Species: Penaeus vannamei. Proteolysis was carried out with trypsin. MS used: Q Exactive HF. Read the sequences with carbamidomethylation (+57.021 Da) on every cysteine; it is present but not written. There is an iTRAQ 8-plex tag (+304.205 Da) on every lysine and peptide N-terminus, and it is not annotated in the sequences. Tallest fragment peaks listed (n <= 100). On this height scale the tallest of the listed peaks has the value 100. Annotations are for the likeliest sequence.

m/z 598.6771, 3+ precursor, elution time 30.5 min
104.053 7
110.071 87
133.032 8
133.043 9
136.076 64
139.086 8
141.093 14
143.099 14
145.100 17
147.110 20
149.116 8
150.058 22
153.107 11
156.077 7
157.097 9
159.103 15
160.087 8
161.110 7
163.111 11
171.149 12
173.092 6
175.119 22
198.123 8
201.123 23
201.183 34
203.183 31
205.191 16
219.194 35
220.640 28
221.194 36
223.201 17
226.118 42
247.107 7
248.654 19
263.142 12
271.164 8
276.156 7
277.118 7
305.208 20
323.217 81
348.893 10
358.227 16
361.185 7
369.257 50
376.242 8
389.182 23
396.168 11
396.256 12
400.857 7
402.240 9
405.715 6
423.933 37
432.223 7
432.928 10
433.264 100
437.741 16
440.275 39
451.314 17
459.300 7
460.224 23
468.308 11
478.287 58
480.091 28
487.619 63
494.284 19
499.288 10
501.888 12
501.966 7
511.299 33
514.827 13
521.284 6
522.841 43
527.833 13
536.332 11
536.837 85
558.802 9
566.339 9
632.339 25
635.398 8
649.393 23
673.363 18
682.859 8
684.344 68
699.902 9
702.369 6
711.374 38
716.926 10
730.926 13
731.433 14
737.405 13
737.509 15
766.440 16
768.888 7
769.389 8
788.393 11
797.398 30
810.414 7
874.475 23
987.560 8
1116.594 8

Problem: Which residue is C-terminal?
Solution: Methionine [M].

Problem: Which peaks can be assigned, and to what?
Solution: 150.058 y1, 263.142 y2, 737.509 b1, 369.257 b1++, 468.308 b3++, 536.837 b4++, 649.393 b6++, 730.926 b7++, 766.440 b8++, 459.300 b3-H2O++, 527.833 b4-H2O++, 389.182 int(PQY), 104.053 immonium M, 110.071 immonium H, 136.076 immonium Y, 731.433 b7++ iso1

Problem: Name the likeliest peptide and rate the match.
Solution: KPTHPQYAIM, 0.99

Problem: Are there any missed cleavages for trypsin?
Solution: Zero.

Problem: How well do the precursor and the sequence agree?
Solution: Expected m/z 598.6779; deviation -1.4 ppm.